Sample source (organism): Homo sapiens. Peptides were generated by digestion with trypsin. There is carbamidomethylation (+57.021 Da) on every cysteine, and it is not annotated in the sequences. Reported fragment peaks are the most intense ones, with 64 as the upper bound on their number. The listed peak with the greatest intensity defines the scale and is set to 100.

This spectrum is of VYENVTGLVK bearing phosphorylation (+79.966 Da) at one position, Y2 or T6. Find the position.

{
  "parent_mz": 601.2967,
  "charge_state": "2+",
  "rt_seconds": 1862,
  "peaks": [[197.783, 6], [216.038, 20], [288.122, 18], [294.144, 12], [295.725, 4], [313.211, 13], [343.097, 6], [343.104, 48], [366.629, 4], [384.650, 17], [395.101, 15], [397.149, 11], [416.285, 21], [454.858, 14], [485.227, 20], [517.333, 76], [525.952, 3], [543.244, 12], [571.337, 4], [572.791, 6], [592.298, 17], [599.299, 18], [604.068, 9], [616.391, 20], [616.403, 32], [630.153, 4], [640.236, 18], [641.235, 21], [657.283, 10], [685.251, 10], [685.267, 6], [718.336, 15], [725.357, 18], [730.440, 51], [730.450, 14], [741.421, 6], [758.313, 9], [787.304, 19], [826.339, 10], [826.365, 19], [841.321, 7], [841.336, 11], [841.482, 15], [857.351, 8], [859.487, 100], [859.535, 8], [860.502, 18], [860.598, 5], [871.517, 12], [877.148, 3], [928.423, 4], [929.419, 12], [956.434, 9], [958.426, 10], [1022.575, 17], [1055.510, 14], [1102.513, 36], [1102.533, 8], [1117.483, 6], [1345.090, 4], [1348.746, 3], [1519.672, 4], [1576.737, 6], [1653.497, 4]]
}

The position is Y2, as in VY[Phospho]ENVTGLVK. When tested against b2 at 343.104, y5 at 517.333 and y8 at 859.487, the placement at Y2 holds and the placement at T6 does not.

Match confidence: 0.99
Peak labels: 416.29 -> y4, 517.33 -> y5, 616.40 -> y6, 730.45 -> y7, 859.49 -> y8, 1102.51 -> y9, 343.10 -> b2, 685.27 -> b5, 841.48 -> y8-H2O, 543.24 -> y9-NH3++, 592.30 -> p-H2O++